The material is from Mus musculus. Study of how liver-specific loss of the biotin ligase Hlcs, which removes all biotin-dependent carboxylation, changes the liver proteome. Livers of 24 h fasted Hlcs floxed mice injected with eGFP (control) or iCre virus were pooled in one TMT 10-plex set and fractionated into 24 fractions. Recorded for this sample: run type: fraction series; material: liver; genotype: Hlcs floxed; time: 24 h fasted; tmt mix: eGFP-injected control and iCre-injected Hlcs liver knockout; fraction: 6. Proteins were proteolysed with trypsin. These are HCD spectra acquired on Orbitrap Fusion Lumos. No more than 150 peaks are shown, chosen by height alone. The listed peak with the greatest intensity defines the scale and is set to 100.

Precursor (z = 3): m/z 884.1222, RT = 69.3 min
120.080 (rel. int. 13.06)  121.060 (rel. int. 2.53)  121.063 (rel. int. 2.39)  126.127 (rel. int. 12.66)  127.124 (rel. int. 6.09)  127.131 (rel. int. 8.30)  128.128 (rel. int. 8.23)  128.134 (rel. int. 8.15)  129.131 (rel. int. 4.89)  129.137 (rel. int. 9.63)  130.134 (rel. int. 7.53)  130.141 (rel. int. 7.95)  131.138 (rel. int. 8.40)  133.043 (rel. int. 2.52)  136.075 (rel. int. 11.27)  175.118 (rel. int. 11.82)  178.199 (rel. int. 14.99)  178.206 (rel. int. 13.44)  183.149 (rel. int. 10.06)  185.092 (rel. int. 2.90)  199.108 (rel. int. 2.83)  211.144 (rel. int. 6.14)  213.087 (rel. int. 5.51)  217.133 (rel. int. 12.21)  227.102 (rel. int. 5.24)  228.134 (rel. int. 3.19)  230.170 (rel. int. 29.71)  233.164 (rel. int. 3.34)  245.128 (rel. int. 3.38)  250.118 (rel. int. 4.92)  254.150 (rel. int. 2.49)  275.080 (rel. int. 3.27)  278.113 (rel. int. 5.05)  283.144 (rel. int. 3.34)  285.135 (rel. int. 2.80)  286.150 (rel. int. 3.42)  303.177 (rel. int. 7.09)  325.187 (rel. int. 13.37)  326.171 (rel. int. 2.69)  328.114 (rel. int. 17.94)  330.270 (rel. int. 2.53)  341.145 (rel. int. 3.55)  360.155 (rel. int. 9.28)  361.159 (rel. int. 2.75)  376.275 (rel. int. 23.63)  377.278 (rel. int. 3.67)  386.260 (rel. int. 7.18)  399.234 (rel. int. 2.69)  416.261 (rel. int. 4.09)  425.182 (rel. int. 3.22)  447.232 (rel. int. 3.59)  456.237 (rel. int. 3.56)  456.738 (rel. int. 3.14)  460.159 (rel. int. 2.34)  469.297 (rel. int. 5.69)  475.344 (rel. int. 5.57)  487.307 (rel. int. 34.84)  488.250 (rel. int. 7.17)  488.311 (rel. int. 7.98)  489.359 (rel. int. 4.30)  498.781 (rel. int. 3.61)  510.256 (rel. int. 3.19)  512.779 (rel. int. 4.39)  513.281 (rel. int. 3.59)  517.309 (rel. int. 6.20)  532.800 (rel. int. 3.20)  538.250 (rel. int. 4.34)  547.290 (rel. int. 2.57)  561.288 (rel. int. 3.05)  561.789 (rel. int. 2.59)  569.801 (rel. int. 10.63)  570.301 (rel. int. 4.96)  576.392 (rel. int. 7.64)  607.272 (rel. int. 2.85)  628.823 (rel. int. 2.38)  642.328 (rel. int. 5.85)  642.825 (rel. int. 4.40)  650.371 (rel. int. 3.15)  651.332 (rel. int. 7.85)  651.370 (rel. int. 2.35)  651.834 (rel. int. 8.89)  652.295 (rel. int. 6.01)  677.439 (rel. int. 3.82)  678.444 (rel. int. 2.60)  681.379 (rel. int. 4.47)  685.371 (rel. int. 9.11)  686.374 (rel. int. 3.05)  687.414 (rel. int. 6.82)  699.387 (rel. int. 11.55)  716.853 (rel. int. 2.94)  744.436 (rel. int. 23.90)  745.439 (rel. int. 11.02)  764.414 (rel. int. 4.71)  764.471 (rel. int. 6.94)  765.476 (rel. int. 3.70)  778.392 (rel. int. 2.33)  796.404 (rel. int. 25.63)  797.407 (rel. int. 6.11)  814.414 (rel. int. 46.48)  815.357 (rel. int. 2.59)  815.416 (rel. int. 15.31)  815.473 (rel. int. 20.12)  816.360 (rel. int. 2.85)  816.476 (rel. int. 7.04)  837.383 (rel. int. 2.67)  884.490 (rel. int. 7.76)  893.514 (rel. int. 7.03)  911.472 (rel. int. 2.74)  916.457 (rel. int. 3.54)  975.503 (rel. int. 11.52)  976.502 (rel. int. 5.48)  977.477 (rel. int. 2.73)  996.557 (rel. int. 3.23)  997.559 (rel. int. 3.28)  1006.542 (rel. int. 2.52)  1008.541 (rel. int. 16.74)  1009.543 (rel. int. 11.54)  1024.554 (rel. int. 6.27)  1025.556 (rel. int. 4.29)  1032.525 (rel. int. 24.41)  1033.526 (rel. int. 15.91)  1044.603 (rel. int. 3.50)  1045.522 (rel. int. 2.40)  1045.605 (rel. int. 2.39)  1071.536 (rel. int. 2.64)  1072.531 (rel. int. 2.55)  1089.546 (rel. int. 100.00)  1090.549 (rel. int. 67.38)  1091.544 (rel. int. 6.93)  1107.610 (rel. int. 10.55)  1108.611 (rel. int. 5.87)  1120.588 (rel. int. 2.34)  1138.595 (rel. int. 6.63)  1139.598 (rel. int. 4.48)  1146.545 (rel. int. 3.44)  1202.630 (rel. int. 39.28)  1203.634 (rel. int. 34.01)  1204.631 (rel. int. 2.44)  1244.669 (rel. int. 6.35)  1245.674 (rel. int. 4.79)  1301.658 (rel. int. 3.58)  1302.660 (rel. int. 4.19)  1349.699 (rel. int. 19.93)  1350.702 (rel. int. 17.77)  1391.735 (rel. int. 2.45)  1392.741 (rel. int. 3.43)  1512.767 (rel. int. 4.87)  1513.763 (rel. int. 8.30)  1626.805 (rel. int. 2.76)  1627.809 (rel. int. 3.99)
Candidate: EK[TMT6plex]PDDPLNYFIGGC[Carbamidomethyl]AGGLTLGAR, high, 98%
Precursor mass error: +0.9 ppm; Share of listed intensity explained: 77%; Backbone bonds with an ion: 18 of 22; Protein's organism: Mus musculus; Order not fixed by the main ion series: E1-K2, P3-D4, G17-L18, G21-A22
Annotated peaks:
  120.080 imm F
  126.127 reporter ion
  127.124 reporter ion
  127.131 reporter ion
  128.128 reporter ion
  128.134 reporter ion
  129.131 reporter ion
  129.137 reporter ion
  130.134 reporter ion
  130.141 reporter ion
  131.138 reporter ion
  133.043 imm C(cam)
  136.075 imm Y
  175.118 y_1
  183.149 int. PL-CO
  185.092 int. PD-CO
  211.144 int. PL
  213.087 int. PD
  228.134 int. LN
  230.170 tag ion
  250.118 int. NY-CO
  275.080 int. GGC[Carbamidomethyl]
  278.113 int. NY
  286.150 y_3-NH3
  303.177 y_3
  325.187 int. PLN
  326.171 int. DPL
  328.114 int. PDD
  399.234 y_4-NH3
  416.261 y_4
  425.182 int. NYF
  447.232 b_6-H2O++
  456.237 b_6++
  456.738 b_6++ iso1
  469.297 b_2-H2O
  487.307 b_2
  488.250 y_10++
  488.311 b_2 iso1
  512.779 b_7++
  513.281 b_7++ iso1
  517.309 y_5
  538.250 int. PDDPL
  561.288 b_8-NH3++
  561.789 b_8-NH3++ iso1
  569.801 b_8++
  570.301 b_8++ iso1
  642.328 b_9-H2O++
  642.825 b_9-H2O++ iso1
  651.332 b_9++
  651.834 b_9++ iso1
  652.295 int. PDDPLN
  681.379 b_4-H2O
  685.371 int. K[TMT6plex]PDD
  686.374 int. K[TMT6plex]PDD iso1
  687.414 y_7
  699.387 b_4
  744.436 y_8
  745.439 y_8 iso1
  796.404 b_5-H2O
  797.407 b_5-H2O iso1
  814.414 b_5
  815.416 b_5 iso1
  815.473 y_9
  816.476 y_9 iso1
  911.472 b_6
  975.503 y_10
  976.502 y_10 iso1
  996.557 a_7
  997.559 a_7 iso1
  1006.542 b_7-H2O
  1024.554 b_7
  1025.556 b_7 iso1
  1032.525 y_11
  1033.526 y_11 iso1
  1071.536 y_12-H2O
  1072.531 y_12-H2O iso1
  1089.546 y_12
  1090.549 y_12 iso1
  1091.544 y_12 iso2
  1120.588 b_8-H2O
  1138.595 b_8
  1139.598 b_8 iso1
  1202.630 y_13
  1203.634 y_13 iso1
  1204.631 y_13 iso2
  1301.658 b_9
  1302.660 b_9 iso1
  1349.699 y_14
  1350.702 y_14 iso1
  1512.767 y_15
  1513.763 y_15 iso1
  1626.805 y_16
  1627.809 y_16 iso1